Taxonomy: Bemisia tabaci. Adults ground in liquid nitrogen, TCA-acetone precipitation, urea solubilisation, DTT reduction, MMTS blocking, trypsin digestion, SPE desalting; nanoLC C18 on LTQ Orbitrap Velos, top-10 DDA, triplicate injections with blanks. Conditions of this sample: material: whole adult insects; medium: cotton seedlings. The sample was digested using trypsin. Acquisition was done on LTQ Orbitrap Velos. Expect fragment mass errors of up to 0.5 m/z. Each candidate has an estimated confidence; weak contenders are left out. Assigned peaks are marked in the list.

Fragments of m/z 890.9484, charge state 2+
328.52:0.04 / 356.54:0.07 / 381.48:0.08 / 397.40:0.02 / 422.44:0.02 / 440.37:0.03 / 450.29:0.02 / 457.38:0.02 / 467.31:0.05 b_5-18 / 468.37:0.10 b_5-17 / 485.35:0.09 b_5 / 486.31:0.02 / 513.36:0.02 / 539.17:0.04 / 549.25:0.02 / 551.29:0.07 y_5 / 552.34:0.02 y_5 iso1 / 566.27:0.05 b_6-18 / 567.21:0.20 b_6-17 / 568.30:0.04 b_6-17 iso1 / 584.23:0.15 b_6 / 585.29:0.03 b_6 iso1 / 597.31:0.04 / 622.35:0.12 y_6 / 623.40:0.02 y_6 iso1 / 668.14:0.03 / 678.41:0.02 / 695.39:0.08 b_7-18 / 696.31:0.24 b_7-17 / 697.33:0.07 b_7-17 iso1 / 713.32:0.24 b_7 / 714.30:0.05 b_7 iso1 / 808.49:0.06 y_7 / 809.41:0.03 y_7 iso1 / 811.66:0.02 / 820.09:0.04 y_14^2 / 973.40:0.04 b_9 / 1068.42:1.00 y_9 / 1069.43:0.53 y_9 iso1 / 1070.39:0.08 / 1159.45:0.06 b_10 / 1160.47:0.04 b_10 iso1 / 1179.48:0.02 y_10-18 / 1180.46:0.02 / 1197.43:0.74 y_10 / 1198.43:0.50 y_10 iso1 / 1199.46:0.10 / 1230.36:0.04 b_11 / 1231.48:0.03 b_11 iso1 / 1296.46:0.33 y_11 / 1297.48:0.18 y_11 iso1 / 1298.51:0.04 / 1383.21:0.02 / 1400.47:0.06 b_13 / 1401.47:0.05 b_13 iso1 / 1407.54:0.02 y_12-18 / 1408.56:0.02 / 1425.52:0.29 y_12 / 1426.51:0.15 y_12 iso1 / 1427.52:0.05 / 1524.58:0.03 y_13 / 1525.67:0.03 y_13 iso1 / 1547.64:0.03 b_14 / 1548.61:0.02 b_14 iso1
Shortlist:
1) AANVEVEPYWAGLFSK - secure
Elemental formula: C84H121N19O24; Calculated monoisotopic mass: 1779.8832 Da; Precursor mass error: -0.5 ppm; Cleavages seen: 11 of 15; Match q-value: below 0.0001; Taxon: Bemisia tabaci; Precursor neutral mass: 1779.882 Da